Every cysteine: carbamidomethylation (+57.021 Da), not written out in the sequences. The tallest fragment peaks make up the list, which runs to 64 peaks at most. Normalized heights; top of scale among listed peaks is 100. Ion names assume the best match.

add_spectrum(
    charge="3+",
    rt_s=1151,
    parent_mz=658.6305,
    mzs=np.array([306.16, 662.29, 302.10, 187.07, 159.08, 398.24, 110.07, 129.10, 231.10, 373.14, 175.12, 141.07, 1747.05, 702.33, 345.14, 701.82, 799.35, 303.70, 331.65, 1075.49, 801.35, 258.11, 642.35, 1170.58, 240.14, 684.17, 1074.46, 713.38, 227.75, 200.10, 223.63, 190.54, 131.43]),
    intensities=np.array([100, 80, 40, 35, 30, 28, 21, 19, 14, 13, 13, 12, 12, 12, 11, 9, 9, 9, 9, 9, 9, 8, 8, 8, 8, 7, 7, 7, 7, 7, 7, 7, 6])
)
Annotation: 175.12 y1 +R | 306.16 y2 +M | 662.29 y6 | 331.65 y6^2 | 799.35 y7 +H | 187.07 b2 +GE | 302.10 b3 +D | 373.14 b4 +A | 159.08 a2 | 345.14 a4 | 200.10 int(AQ) | 258.11 int(DAA) | 110.07 Imm-H
ID: GEDAAQAEKFQHPGSDMR
Posterior probability: 99%
Alternative assignments: nothing close
Modifications: none
Error: -0.0 ppm
Protein match: Caveolae-associated protein 2 (CAVIN2, O95810)
Protein positions: 2-19
Protein's organism: Homo sapiens
Residues the ladder does not order: G1-E2, A5-Q11, P13-D16

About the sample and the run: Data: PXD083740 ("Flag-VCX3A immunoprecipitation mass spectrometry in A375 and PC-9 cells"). The material is from Homo sapiens. The study identifies proteins associated with VCX3A in the nuclei of A375 melanoma and PC-9 lung adenocarcinoma cells. Cells carrying a doxycycline-inducible 3xFlag-VCX3A construct were grown with or without doxycycline, and the uninduced samples served as matched anti-Flag immunoprecipitation controls. Conditions of this sample: material: nuclear extract; genotype: doxycycline-inducible 3xFlag-VCX3A; extract: anti-Flag immunoprecipitate. Peptides were generated by digestion with trypsin. Which instrument and fragmentation? Q Exactive HF and HCD.